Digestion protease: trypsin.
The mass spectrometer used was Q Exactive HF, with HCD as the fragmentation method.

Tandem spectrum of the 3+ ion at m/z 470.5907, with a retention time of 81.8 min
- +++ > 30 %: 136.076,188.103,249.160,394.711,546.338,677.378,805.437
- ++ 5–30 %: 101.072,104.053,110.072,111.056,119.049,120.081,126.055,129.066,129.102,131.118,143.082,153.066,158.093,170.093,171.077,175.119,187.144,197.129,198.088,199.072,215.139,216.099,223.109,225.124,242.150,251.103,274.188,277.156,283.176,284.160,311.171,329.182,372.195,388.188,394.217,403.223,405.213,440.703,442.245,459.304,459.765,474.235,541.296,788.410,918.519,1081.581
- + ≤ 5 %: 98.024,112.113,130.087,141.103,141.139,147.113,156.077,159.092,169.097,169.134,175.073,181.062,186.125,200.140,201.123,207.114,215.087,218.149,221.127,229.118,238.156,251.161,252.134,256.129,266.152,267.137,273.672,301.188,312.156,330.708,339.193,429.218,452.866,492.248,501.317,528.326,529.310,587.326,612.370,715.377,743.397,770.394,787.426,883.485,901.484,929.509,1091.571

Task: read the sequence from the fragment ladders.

The uncharged mass of the precursor at m/z 470.5907 (3+) is 1408.750 Da.

The y-ion series, read from the C-terminus, with a start of 19.018 (water plus a proton):
y1 175.119: +156.101 = R
y2 274.188: +99.069 = V
y3 459.304: +185.116 = K(+57.02)
y4 546.338: +87.034 = S
y5 677.378: +131.040 = M
y6 805.437: +128.059 = Q
y7 918.519: +113.082 = L/I
y8 1081.581: +163.062 = Y
MH+ - last y ion: 328.18 = a gap that this step does not resolve

b series, reading in from the N-terminus, initial value a proton (1.007):
b2 216.099: +215.092 = possibly N + T, or Q + S
b3 329.182: +113.083 = L/I
b4 492.248: +163.066 = Y

Result: [215.092]LYLQMSK(cam)VR, incomplete where a mass is shown. I and L are not distinguished.

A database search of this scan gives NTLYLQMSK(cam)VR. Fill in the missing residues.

NT accounts for the 215.092 gap (calc. 215.091).
Total: 1408.750 Da calculated, 1408.750 Da from the precursor.

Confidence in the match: 90%
Annotated peaks: imm. Q 101.072 | imm. M 104.053 | imm. Y 136.076 | y1-NH3 158.093 | y1 175.119 | int TL-CO 187.144 | a2 188.103 | int TL-H2O 197.129 | b2-H2O 198.088 | b2-NH3 199.072 | int TL 215.139 | b2 216.099 | int LQ 242.150 | int LY-CO 249.160 | y4(2+) 273.672 | y2 274.188 | int LY 277.156 | a3 301.188 | b3-H2O 311.171 | b3-NH3 312.156 | b3 329.182 | y5(2+) 339.193 | y6-H2O(2+) 394.217 | y6-NH3(2+) 394.711 | y6(2+) 403.223 | int YLQ 405.213 | y3 459.304 | y7(2+) 459.765 | b4-H2O 474.235 | b4 492.248 | y4-H2O 528.326 | y4-NH3 529.310 | y8(2+) 541.296 | y4 546.338 | b5-H2O 587.326 | y5 677.378 | b6-H2O 715.377 | y6-H2O 787.426 | y6-NH3 788.410 | y6 805.437 | y7 918.519 | y8 1081.581